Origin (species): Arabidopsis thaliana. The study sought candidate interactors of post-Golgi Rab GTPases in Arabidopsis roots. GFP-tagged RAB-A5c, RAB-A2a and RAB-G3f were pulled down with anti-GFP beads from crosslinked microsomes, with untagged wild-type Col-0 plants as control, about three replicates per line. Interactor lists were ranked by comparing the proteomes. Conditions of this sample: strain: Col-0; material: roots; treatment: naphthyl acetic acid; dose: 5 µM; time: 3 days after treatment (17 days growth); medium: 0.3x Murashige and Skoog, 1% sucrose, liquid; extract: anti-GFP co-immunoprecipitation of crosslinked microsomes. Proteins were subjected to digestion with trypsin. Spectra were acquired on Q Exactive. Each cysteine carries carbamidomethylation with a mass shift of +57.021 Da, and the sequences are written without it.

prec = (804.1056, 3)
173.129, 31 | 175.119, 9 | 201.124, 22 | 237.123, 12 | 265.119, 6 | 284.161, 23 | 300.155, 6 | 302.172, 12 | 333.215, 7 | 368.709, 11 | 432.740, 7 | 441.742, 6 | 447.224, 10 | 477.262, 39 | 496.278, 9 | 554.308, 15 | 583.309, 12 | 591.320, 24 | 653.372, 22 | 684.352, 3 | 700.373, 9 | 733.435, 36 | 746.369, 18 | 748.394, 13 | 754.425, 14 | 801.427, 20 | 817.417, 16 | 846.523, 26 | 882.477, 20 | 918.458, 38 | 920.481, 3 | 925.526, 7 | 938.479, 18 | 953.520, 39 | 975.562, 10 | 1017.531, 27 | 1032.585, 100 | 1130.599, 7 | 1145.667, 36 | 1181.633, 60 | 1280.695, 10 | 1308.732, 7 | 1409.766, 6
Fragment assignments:
333.215,y3
496.278,y4
583.309,y5
746.369,y6
817.417,y7
918.458,y8
1017.531,y9
1130.599,y10
554.308,b5
653.372,b6
754.425,b7
882.477,b8
441.742,b8++
953.520,b9
477.262,b9++
1181.633,b11
591.320,b11++
1280.695,b12
920.481,y17-NH3++
368.709,b7-H2O++
432.740,b8-H2O++
925.526,a9
173.129,internal-VT-CO
201.124,internal-VT
300.155,internal-AID
Matches:
1. RPATQVTQAIDVLVTAYSYSVK, 0.99
PTMs: none
Calculated mass: 2409.2904 Da
Explained intensity: 57%
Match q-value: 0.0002
Measured neutral mass: 2409.295 Da